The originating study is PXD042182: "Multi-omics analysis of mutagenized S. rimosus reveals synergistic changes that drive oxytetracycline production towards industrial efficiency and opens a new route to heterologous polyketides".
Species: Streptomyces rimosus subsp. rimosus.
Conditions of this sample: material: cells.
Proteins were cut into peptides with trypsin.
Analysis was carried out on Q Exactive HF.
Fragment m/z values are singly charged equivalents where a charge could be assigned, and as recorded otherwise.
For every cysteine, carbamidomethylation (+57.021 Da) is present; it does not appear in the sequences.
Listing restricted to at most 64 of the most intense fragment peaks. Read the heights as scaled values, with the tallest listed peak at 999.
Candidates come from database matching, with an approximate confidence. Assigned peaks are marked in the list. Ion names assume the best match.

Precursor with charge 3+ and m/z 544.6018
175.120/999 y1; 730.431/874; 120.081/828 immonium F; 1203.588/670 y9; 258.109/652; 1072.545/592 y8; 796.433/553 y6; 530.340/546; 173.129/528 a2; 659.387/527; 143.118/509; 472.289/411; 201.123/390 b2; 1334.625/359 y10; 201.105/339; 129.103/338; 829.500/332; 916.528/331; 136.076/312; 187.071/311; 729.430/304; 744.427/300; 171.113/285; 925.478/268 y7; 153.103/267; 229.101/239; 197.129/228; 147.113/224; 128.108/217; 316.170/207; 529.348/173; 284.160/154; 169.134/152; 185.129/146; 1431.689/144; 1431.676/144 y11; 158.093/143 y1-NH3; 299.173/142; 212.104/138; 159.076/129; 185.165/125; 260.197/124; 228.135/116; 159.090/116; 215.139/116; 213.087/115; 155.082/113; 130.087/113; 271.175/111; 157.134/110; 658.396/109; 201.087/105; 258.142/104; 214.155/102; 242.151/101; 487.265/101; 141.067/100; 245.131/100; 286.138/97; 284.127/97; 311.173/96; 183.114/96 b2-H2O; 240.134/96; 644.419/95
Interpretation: VTPMMFEHELIER
Conf.: 99%
Formula: C72H114N18O21S2 | Calculated mass: 1630.7847 Da | Precursor error: -0.7 ppm | Share of listed intensity explained: 33% | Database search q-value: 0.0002 | From protein: Phosphate acetyltransferase (pta, A0ABY3YY03) | Protein positions: 362-374 | Protein's organism: Streptomyces rimosus | Residues the ladder does not order: V1-T2, H8-E12